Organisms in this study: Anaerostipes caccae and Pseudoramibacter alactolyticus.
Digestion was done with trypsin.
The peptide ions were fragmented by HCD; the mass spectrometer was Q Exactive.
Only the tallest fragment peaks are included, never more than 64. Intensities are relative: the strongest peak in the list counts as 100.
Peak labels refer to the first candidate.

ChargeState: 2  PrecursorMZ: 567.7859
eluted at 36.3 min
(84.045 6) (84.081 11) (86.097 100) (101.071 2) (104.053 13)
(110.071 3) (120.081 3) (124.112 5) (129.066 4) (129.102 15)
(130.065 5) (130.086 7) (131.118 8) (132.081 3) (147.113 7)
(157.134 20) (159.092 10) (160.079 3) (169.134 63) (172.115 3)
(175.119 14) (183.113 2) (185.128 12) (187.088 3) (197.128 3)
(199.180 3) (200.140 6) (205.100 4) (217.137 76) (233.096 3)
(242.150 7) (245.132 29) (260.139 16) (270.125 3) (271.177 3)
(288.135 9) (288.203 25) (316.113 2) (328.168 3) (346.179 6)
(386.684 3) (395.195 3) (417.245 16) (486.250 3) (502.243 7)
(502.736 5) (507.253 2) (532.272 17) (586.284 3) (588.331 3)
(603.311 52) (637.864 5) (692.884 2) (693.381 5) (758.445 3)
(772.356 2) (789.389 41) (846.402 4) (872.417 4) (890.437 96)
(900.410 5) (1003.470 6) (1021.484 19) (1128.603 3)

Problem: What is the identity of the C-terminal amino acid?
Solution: R (arginine).

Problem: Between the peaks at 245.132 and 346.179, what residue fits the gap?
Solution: Spacing 101.047 -> threonine (T), residue mass 101.048.

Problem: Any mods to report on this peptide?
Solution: No reportable modification.

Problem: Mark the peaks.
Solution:
175.12: y1
288.20: y2
417.25: y3
532.27: y4
603.31: y5
789.39: y6
395.20: y6++
890.44: y7
1021.48: y8
245.13: b2
346.18: b3
271.18: y2-NH3
586.28: y5-NH3
772.36: y6-NH3
386.68: y6-NH3++
1003.47: y8-H2O
328.17: b3-H2O
217.14: a2
205.10: int MT-CO
233.10: int MT
260.14: int TW-CO
270.13: int TW-H2O
288.14: int TW
316.11: int ADE
84.05: imm E-H2O
86.10: imm L/I
104.05: imm M
159.09: imm W

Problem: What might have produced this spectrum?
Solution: IMTWADEIR (99%)